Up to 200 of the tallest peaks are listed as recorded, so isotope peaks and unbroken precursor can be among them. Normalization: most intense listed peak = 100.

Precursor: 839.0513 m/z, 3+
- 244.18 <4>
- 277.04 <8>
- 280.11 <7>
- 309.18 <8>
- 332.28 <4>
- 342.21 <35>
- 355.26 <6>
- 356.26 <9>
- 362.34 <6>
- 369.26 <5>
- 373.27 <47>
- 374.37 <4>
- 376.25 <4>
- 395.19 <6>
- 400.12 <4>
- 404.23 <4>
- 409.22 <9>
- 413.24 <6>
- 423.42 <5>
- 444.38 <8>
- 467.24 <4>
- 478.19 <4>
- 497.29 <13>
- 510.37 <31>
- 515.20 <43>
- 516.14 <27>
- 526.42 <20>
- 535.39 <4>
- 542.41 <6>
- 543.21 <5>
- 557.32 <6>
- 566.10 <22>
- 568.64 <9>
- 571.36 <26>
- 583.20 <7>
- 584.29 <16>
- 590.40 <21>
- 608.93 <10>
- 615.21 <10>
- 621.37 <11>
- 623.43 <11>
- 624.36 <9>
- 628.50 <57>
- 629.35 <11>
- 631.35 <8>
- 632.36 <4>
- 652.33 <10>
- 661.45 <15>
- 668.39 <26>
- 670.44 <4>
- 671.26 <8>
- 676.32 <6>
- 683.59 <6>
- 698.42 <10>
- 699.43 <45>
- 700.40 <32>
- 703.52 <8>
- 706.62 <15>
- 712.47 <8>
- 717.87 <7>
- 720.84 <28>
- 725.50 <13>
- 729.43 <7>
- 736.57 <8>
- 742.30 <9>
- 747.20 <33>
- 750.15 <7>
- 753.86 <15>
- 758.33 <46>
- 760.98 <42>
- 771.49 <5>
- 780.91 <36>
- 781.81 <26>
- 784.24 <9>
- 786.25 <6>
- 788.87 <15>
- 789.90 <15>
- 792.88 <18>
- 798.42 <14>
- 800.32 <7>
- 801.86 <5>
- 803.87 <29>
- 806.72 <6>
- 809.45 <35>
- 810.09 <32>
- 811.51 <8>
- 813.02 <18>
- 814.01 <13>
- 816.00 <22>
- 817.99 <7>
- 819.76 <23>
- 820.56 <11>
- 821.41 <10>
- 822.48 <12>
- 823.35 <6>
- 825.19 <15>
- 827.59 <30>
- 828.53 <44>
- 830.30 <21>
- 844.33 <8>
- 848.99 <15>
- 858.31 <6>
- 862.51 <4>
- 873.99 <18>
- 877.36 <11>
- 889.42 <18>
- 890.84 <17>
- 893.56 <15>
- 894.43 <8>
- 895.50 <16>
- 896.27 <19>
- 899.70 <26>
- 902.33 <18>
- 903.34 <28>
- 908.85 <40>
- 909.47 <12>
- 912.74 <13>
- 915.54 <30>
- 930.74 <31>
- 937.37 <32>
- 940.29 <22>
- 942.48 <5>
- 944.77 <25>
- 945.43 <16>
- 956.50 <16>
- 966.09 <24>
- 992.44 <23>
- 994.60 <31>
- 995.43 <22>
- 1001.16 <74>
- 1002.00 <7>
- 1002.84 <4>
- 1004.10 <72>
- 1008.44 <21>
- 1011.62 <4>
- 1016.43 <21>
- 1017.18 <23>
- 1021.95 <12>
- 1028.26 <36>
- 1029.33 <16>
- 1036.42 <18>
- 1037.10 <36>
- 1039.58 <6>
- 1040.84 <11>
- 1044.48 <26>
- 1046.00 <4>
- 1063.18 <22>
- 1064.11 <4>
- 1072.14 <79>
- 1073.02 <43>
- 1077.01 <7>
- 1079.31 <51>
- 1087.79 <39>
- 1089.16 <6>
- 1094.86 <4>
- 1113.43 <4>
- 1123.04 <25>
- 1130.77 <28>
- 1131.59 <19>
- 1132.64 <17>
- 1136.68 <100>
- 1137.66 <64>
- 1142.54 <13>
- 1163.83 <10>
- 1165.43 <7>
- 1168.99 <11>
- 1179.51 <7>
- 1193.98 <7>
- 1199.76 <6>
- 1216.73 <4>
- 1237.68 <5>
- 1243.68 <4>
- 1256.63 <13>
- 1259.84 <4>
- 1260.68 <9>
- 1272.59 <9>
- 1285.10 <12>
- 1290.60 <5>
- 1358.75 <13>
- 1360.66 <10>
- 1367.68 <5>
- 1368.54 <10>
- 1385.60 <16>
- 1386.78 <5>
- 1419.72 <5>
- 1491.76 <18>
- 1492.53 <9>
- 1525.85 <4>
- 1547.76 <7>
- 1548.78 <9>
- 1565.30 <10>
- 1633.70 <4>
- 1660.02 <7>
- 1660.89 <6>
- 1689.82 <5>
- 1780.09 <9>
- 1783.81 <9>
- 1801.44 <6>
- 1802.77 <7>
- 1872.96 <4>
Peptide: KAAAPAPEEEM[Oxidation]D[Methyl]EC[Carbamidomethyl]EQALAAEPK
Conf.: 20%
Lower-ranked matches: KAAAPAPEE[Methyl]EM[Oxidation]DEC[Carbamidomethyl]EQALAAEPK, probability 15%; KAAAPAPEEE[Methyl]M[Oxidation]DEC[Carbamidomethyl]EQALAAEPK, probability 15%; KAAAPAPE[Methyl]EEM[Oxidation]DEC[Carbamidomethyl]EQALAAEPK, probability 10%
Precursor neutral mass: 2514.132 Da
Fragment ions, assuming the first: 244.18: y2+, 342.21: b4+, 355.26: y3-H2O+, 373.27: y3+, 374.37: y3+ M+1, 444.38: y4+, 497.29: y5-H2O+, 510.37: b6+, 515.20: y5+, 571.36: b11++, 590.40: b7-NH3+, 623.43: y11++, 628.50: y6+, 629.35: y6+ M+1, 699.43: y7+, 736.57: b8+, 809.45: y8-H2O+, 827.59: y8+, 908.85: b16++, 956.50: y9+, 994.60: b10+, 995.43: b10+ M+1, 1001.16: b18++, 1036.42: b19++, 1063.18: b20-H2O++, 1072.14: b20++, 1087.79: y19++, 1123.04: y20++, 1136.68: b21++, 1193.98: y22++, 1633.70: y14-NH3+

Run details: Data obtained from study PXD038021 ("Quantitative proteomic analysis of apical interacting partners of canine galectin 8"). The sample is from Canis lupus familiaris. Recorded for this sample: treatment: GST-galectin 8 pull-down; extract: apical biotinylation and two-step affinity purification. Protease used: trypsin. Mass spectrometer LTQ Orbitrap Elite, fragmentation CID. MS2 resolution: low (0.5 m/z tolerance).